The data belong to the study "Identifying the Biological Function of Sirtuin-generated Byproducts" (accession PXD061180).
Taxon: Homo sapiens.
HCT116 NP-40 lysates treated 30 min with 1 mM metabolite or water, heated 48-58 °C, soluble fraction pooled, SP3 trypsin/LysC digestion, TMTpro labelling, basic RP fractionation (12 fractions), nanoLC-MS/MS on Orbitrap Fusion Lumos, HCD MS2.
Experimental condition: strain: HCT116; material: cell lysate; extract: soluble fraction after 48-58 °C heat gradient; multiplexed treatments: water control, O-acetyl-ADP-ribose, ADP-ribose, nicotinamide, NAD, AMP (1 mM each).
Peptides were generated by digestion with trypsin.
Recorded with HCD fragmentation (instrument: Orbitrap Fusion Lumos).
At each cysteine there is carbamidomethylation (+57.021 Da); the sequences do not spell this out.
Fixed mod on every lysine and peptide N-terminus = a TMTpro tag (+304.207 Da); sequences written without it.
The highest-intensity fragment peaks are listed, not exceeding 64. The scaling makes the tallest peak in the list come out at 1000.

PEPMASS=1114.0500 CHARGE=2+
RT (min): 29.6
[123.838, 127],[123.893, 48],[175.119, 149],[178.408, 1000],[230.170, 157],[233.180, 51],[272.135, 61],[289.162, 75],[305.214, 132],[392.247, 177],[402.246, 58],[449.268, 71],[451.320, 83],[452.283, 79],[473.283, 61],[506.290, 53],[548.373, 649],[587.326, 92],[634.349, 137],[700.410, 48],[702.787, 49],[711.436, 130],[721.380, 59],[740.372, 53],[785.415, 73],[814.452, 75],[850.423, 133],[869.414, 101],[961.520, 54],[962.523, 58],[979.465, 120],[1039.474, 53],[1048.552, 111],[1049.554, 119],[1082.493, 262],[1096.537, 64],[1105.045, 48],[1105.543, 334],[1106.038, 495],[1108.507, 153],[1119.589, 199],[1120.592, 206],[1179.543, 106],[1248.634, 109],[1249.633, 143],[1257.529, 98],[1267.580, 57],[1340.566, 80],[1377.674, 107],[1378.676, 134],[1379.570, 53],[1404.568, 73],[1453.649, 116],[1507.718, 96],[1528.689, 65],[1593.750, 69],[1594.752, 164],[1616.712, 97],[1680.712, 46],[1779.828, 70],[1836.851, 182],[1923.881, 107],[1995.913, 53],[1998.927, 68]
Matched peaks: y1 = 175.12 | y2 = 289.16 | y3 = 402.25 | y4 = 473.28 | y5 = 587.33 | y6 = 700.41 | y7 = 814.45 | y8 = 961.52 | y9 = 1048.55 | y10 = 1119.59 | y11 = 1248.63 | y12 = 1377.67 | y14 = 1593.75 | b1 = 392.25 | b2 = 449.27 | b3 = 506.29 | b4 = 634.35 | b5 = 721.38 | b6 = 850.42 | b7 = 979.47 | b8 = 1108.51 | b9 = 1179.54 | y2-NH3 = 272.14 | p-H2O 2+ = 1105.05 | p-NH3 2+ = 1105.54 | cleaved tag = 305.21 | y8 isotope = 962.52 | y9 isotope = 1049.55 | p-NH3 2+ isotope = 1106.04 | y10 isotope = 1120.59 | y11 isotope = 1249.63 | y12 isotope = 1378.68
Interpretation: SGGQSEEEASFNLNAINR
Estimated probability: 99%
Also possible: none in contention
Elemental formula: C86[13C]7H148N26[15N]2O35
Theoretical neutral mass: 2226.0837 Da
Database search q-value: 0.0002
Source protein: Fructose-bisphosphate aldolase C (ALDOC, P09972)
Protein positions: 272-289